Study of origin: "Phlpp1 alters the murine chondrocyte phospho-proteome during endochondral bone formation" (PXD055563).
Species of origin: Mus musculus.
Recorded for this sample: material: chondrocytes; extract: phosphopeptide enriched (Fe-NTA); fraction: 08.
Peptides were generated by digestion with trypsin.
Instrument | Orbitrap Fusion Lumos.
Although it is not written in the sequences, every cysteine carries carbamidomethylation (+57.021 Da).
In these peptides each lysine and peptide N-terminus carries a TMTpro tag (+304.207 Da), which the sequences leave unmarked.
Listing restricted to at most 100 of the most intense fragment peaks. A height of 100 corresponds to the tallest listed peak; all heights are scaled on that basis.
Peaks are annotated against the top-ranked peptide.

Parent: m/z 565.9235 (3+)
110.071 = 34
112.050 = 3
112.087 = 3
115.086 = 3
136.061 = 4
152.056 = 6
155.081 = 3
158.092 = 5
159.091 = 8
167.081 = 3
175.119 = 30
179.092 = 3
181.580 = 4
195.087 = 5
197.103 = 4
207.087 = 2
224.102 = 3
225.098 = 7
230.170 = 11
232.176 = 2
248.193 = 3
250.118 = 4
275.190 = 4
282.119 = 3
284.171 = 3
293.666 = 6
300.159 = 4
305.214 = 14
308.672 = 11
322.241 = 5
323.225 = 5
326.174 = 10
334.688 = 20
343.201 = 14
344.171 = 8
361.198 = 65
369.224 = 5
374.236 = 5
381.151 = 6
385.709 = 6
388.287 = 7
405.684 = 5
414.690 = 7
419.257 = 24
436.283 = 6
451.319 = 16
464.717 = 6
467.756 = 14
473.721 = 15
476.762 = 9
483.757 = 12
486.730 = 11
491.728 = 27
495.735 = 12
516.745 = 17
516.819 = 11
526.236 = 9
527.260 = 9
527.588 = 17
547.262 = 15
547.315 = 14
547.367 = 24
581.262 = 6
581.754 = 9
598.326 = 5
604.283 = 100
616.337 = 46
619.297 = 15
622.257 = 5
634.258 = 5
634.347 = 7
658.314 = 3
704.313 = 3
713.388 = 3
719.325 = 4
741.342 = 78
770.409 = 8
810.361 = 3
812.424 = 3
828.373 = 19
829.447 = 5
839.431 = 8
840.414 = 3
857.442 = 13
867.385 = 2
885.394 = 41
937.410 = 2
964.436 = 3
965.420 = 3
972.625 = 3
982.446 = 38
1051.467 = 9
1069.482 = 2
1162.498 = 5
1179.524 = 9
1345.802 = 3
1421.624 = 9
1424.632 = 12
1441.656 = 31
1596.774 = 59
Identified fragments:
  110.071 Imm-H
  112.087 Imm-R-NH3
  155.081 PG internal
  158.092 y1-NH3
  159.091 Imm-W
  175.119 y1
  195.087 HG internal
  197.103 SH-CO internal
  207.087 SH-H2O internal
  225.098 SH internal
  282.119 GSH internal
  305.214 whole tag
  344.171 y2-NH3
  361.198 y2
  381.151 HGGE internal
  405.684 y7-H2O++
  414.690 y7++
  419.257 b1
  491.728 y9++
  526.236 y10-H3PO4++
  547.262 y4
  547.315 b2
  604.283 y5
  616.337 b3-H3PO4
  619.297 b10-H3PO4++
  713.388 b4-H3PO4
  741.342 y6
  770.409 b5-H3PO4
  810.361 y7-H2O
  828.373 y7
  857.442 b6-H3PO4
  867.385 y8-H2O
  885.394 y8
  937.410 b6-H2O
  964.436 y9-H2O
  965.420 y9-NH3
  982.446 y9
  1051.467 y10-H3PO4
  1179.524 y11-H3PO4
Proposed sequence: NQS[Phospho]PGSHGGEWR [99%]
Mods: phosphorylation on S3 | Chemical formula: C62[13C]7H104N21[15N]2O25P | Calculated monoisotopic mass: 1694.7487 Da | Error: -0.0 ppm | Intensity explained: 57% | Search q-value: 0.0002 | Observed mass: 1694.749 Da